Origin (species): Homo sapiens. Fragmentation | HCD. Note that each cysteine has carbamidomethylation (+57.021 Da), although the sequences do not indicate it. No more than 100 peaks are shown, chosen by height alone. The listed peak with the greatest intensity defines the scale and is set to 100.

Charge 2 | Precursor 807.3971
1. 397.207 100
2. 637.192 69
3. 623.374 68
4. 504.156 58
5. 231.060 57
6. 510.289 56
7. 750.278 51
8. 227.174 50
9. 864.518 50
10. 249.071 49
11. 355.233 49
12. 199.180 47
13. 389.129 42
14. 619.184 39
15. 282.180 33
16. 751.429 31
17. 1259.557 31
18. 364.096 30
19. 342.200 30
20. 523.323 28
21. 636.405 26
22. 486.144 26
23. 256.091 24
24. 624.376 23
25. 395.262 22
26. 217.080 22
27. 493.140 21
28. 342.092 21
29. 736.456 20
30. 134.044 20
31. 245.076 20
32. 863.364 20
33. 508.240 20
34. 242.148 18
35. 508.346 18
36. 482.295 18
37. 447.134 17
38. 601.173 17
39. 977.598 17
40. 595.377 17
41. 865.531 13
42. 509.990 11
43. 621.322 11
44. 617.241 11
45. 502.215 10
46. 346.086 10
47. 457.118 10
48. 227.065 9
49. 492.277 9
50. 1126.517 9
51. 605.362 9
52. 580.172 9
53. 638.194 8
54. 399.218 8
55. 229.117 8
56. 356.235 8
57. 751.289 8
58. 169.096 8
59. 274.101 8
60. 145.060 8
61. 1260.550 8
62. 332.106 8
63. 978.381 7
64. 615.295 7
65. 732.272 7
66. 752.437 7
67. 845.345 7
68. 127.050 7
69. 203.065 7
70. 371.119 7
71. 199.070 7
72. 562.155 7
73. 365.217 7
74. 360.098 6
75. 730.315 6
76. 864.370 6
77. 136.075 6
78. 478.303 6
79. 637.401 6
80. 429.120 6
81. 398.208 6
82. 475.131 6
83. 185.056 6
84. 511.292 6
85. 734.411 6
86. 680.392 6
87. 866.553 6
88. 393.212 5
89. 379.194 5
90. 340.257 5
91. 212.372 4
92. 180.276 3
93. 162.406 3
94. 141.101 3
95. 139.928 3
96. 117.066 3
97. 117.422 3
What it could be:
  ILQPALDLLGSEDDD: 0.99
Modifications: none
Molecular formula: C69H112N16O28
Calculated monoisotopic mass: 1612.7832 Da
Protein: DNA-directed primase/polymerase protein (PRIMPOL, Q96LW4)
Protein positions: 192-206
Taxon: Homo sapiens
Observed mass: 1612.780 Da
Fragment assignments: 117.066 is int GS-28, 127.050 is int GS-18, 134.044 is y1, 141.101 is int PA-28, 145.060 is int GS, 169.096 is int PA, 199.070 is int SE-18, 199.180 is a2, 217.080 is int SE, 227.065 is int ED-18, 227.174 is b2, 229.117 is int LD, 231.060 is y2-18, 242.148 is int LQ, 245.076 is int ED, 249.071 is y2, 256.091 is int GSE-18, 274.101 is int GSE, 282.180 is int PAL, 332.106 is int SED, 342.200 is int LDL, 346.086 is y3-18, 355.233 is b3, 356.235 is b3 M+1, 364.096 is y3, 389.129 is int GSED, 397.207 is int PALD, 398.208 is int PALD M+1, 447.134 is int SEDD, 475.131 is y4-18, 493.140 is y4, 510.289 is int PALDL, 511.292 is int PALDL M+1, 523.323 is b5, 562.155 is y5-18, 580.172 is y5, 619.184 is y6-18, 623.374 is int PALDLL, 624.376 is int PALDLL M+1, 636.405 is b6, 637.192 is y6, 638.194 is y6 M+1, 732.272 is y7-18, 734.411 is b7-17, 750.278 is y7, 751.429 is b7, 752.437 is b7 M+1, 845.345 is y8-18, 863.364 is y8, 864.370 is y8 M+1, 864.518 is b8, 977.598 is b9, 978.381 is y9, 1259.557 is y12, 1260.550 is y12 M+1